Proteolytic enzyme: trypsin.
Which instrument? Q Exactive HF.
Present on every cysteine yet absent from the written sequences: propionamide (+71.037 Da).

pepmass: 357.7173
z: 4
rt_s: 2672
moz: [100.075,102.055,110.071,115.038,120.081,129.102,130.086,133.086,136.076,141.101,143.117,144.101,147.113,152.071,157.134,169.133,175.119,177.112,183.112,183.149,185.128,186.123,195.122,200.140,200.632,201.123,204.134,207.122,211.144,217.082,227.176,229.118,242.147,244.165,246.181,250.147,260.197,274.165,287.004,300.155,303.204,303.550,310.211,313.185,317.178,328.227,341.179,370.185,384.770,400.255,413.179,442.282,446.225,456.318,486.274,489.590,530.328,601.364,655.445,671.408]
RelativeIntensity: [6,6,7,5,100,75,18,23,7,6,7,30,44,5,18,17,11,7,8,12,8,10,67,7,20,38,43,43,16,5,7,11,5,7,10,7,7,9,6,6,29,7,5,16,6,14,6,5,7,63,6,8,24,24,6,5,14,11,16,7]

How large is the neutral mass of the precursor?
In daltons, 1426.840, from (m/z − 1.00728) × 4.

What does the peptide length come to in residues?
Residue count: 13.

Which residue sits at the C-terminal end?
Lysine, symbol K.

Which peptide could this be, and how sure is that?
KTSEVDLAKPLVK, 0.99

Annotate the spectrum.
immonium E	102.06
y1-H2O	129.10
y1-NH3	130.09
y1	147.11
y2	246.18
b3-NH3	300.16
b3	317.18
y6^2	328.23
y7^2	384.77
y8^2	442.28
b4	446.23
y4	456.32
y6	655.45

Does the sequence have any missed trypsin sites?
1, located after K1.

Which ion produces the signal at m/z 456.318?
m/z 456.318, ion y4, the last 4 residues (PLVK), charge 1+.

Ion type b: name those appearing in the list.
b3 and b4.